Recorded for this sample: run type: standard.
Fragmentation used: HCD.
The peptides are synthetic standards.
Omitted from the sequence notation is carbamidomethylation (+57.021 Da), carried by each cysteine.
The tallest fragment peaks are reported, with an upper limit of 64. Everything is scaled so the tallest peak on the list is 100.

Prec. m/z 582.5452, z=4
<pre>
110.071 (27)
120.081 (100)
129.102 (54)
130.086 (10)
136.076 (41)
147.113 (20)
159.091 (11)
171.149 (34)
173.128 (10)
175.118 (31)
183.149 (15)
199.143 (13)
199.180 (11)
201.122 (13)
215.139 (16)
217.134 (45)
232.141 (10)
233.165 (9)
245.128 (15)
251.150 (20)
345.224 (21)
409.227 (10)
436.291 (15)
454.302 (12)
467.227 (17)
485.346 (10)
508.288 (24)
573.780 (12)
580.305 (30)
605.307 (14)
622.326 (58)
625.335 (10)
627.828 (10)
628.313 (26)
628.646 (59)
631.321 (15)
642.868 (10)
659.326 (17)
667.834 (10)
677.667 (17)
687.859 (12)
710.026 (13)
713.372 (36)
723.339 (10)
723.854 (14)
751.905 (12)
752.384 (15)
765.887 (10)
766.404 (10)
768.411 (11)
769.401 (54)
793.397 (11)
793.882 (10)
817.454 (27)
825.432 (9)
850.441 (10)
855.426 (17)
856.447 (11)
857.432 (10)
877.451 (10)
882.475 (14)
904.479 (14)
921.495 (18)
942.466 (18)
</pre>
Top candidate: HLSEIFQKSCSQIFNYLGR, probability 99%
Chemical formula: C104H159N29O30S
Matched intensity: 43%
Precursor neutral mass: 2326.152 Da
Stretches of unproven order: H1-L2, S3-E4, F6-Q7, K8-S11
Ion assignments: y1 175.118; y2 232.141; y3 345.224; y4 508.288; y5 622.326; y6 769.401; y7 882.475; b2 251.150; b4 467.227; b5 580.305; b7 855.426; b11++ 659.326; b12++ 723.339; y5-NH3 605.307; y6-NH3 752.384; internal-LS-CO 173.128; internal-LS 201.122; imm. H 110.071; imm. F 120.081; imm. Y 136.076